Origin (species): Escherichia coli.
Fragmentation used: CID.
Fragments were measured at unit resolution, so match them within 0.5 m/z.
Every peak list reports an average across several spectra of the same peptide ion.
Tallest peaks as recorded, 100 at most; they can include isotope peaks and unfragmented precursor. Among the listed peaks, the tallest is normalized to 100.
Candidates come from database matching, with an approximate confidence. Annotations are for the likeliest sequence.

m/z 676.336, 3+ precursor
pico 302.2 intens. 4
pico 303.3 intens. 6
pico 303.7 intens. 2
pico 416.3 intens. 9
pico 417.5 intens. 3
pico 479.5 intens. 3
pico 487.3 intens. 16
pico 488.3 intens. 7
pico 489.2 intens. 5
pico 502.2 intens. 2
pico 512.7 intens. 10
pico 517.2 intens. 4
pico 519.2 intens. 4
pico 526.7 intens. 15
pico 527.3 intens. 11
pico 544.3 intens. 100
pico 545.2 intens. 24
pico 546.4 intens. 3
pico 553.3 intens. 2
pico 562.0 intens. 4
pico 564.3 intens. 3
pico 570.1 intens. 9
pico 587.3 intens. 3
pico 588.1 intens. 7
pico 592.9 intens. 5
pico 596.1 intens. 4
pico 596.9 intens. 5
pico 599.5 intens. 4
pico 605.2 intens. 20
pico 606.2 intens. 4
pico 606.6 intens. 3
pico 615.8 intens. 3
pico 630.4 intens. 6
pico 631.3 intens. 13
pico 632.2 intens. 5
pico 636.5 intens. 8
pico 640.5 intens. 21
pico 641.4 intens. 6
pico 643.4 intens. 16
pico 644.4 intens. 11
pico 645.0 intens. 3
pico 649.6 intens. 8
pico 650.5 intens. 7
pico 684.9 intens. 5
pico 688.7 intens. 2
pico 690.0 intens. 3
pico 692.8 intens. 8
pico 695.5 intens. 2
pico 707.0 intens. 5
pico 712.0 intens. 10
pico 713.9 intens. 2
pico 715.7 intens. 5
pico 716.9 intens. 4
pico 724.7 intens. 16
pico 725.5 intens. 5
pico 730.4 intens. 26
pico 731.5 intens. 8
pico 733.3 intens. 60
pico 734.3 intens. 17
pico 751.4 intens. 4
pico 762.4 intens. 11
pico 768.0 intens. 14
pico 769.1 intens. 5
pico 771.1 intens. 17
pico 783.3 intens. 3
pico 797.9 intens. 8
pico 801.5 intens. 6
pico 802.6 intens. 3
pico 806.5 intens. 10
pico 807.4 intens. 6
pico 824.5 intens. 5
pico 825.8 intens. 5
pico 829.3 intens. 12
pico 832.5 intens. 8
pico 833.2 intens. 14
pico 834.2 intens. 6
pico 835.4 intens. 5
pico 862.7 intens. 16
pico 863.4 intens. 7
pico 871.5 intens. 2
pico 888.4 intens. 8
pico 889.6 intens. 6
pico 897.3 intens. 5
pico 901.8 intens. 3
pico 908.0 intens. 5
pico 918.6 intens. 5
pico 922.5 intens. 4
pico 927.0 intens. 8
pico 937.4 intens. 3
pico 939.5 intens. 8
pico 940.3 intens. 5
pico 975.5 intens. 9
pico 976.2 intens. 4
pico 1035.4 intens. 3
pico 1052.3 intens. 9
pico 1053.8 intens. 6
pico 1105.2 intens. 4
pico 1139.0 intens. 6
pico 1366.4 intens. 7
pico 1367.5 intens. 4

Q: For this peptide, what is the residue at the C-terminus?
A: R = arginine.

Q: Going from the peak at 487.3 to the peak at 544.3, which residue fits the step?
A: The distance between the peaks is 57.0, which fits the residue mass of glycine (G), 57.0.

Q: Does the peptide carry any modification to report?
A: No, none to report.

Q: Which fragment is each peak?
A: 544.3 is y5; 733.3 is b14-H2O++; 730.4 is y7; 545.2 is y5 iso1; 640.5 is b12-H2O++; 605.2 is b5; 771.1 is b15++; 487.3 is y4; 643.4 is y6; 862.7 is b17++; 526.7 is b9++; 833.2 is y16++; 712.0 is y14++; 806.5 is b16++; 975.5 is y10; 570.1 is b10++; 416.3 is y3; 692.8 is b13++; 731.5 is y7 iso1; 939.5 is b8; 801.5 is y8; 630.4 is y13++; 606.2 is b5 iso1; 802.6 is y8 iso1

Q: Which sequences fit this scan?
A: SFQNQYGNISSASVGAIQR
Confidence in the match: 0.99
Also possible: none